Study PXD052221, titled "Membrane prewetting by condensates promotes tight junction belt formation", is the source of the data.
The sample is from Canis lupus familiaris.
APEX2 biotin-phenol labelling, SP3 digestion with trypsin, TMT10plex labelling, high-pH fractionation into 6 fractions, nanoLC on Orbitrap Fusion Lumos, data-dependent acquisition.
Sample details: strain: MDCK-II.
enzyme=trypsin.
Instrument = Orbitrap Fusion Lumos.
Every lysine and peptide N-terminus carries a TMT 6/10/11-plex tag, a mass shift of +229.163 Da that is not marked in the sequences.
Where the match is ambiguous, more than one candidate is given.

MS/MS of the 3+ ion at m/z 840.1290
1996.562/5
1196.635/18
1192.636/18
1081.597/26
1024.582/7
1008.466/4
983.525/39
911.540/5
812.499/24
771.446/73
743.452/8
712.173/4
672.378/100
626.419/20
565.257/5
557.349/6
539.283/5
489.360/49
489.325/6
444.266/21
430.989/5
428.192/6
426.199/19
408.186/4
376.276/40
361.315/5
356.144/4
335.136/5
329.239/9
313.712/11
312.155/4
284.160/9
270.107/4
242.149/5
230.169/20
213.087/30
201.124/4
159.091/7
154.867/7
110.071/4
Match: VDIDVPDVNIQGPDWHLK
Posterior probability: 0.99
Alternatives: none
PTMs: only the fixed ones
Elemental formula: C109[13C]8H182N26[15N]2O33
Error: +0.7 ppm
Share of listed intensity explained: 88%
Observed mass: 2517.365 Da
Residues the ladder does not order: P6-D7, V8-N9, I10-Q11, P13-D14
Fragment annotation:
b4	672.38
b5	771.45
y2	489.36
y1	376.28
b7	983.53
int PD	213.09
y7	1081.60
y4	812.50
b2	444.27
y3	626.42
cleaved tag	230.17
int PDVN	426.20
b9	1196.64
y8-NH3	1192.64
y3++	313.71
b1	329.24
a5	743.45
y6	1024.58
immonium W	159.09
b3	557.35
int IQ	242.15
int PDVNI	539.28
int GPD	270.11
immonium H	110.07
int DVP	312.16